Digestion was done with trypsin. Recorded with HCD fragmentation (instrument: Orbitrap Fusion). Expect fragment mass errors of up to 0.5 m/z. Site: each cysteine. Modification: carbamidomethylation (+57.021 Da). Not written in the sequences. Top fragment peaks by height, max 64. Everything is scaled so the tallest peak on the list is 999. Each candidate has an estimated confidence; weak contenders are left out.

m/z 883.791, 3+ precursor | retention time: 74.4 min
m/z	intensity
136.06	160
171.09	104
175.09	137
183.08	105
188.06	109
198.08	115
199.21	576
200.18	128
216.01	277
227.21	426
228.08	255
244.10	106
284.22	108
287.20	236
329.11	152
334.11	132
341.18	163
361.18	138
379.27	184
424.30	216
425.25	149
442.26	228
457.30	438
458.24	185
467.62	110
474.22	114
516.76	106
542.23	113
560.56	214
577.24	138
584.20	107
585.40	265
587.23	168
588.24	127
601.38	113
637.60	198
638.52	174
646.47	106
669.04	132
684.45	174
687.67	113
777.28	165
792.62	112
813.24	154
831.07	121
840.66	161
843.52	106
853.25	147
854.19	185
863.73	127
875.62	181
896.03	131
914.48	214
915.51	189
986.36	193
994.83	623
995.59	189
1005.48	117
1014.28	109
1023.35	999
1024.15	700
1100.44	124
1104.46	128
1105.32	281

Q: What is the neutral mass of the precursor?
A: It comes to 2648.351 Da, via (m/z − 1.00728) × 3.

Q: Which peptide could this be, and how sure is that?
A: LLNTYGPTETSVTATWTEVQPGKR
Chance of being right: 99%

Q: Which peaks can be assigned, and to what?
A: 1023.35 = y19++, 994.83 = y18++, 199.21 = a2, 457.30 = y4, 227.21 = b2, 585.40 = y5, 442.26 = b4, 424.30 = b4-H2O, 914.48 = y8, 458.24 = y4 iso1, 684.45 = y6, 341.18 = b3, 136.06 = immonium Y, 175.09 = y1, 831.07 = y15++, 601.38 = y10++, 687.67 = y12++